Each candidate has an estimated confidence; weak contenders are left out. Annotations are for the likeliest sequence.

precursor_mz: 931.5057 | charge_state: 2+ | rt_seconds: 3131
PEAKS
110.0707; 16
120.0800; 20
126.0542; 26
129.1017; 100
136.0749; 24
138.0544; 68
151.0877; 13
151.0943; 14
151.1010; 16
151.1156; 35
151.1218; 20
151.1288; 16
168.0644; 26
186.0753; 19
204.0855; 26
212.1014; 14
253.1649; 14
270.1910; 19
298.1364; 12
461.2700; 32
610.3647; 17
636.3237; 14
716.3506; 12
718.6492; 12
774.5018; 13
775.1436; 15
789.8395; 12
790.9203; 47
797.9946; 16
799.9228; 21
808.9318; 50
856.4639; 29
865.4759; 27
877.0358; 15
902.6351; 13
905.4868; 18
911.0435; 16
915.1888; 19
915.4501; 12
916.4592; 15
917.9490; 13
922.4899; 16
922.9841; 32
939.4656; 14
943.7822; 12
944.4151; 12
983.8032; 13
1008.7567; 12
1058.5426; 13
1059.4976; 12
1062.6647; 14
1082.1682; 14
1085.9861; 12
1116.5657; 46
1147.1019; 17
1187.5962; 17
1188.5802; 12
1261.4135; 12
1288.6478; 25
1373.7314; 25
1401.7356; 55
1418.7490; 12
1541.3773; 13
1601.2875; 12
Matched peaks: imm. Y at 136.07; b(2)-NH3 at 253.16; b(2) at 270.19; y(4) at 461.27; b(5) at 610.36; b(14)-H2O²⁺ at 799.92; b(14)²⁺ at 808.93; b(15)-H2O²⁺ at 856.46; b(15)²⁺ at 865.48; precursor-H2O²⁺ at 922.49; precursor-NH3²⁺ at 922.98; b(9) at 1116.57; b(10) at 1187.60; b(11) at 1288.65; a(12) at 1373.73; b(12) at 1401.74
Best match: LRPKDYEVDATLKSLN
ID confidence: 0.99
Modifications: none | Molecular formula: C82H136N22O27 | Calculated monoisotopic mass: 1860.9945 Da | Precursor mass error: +1.2 ppm | Cleavages seen: 8 of 15

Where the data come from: The material is from Homo sapiens. The sample: material: tumor tissue; clinical group: clear cell renal cell carcinoma; extract: HLA class II peptides (Tü39 and L243 immunoprecipitation). Sample preparation did not include digestion with a protease. Data were collected with HCD fragmentation on LTQ Orbitrap.